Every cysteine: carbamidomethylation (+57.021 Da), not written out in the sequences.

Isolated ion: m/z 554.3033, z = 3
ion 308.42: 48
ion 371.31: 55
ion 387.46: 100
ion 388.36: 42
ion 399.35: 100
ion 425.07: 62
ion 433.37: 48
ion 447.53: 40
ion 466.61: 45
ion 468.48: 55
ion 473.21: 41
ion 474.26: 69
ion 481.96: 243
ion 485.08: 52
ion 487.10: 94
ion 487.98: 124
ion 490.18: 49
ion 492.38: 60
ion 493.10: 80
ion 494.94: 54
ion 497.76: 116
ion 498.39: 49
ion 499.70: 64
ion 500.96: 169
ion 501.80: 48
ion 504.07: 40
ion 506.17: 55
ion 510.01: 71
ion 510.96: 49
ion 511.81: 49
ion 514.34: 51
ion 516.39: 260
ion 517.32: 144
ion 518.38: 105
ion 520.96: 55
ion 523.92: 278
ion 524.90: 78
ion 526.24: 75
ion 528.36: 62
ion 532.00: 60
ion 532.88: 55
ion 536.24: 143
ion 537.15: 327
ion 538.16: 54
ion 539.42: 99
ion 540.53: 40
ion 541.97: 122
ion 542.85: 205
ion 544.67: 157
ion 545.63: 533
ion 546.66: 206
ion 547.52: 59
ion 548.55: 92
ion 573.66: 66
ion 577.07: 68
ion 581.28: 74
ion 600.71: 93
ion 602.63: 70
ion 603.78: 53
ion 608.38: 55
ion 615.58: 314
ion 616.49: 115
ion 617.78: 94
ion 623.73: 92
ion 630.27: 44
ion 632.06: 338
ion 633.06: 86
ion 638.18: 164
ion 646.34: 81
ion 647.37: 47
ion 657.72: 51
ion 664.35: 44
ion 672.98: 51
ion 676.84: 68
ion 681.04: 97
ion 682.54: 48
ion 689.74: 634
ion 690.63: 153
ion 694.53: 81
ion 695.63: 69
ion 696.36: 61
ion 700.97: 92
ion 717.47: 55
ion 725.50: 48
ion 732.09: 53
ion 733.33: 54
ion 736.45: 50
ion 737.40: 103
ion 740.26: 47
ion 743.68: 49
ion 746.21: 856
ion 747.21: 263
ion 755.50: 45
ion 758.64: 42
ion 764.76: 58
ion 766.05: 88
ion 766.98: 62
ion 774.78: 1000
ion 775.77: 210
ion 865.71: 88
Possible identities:
  LGLDFKDEQVELVR: almost certain, 99%
Modifications: none; Elemental formula: C74H121N19O24; Mass error: +2.9 ppm; Intensity explained: 37%; Bond coverage: 9 of 13
Ion assignments:
ion	m/z
y3+	387.46
y4+	516.39
y5+	615.58
y6+	743.68
y10++	632.06
y11++	689.74
y12++	746.21
y13++	774.78
b4+	399.35
b9++	523.92
b11++	638.18
b12++	694.53
precursor-H2O+++	548.55
y5+ iso1	616.49

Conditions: Organism of origin: Selaginella moellendorffii. Sample conditions: run type: fraction series; material: green tissue; extract: native protein extract, size exclusion chromatography; fraction: SEC fraction 30. Digestion enzyme: trypsin. The instrument was Orbitrap Fusion Lumos. Expect fragment mass errors of up to 0.5 m/z.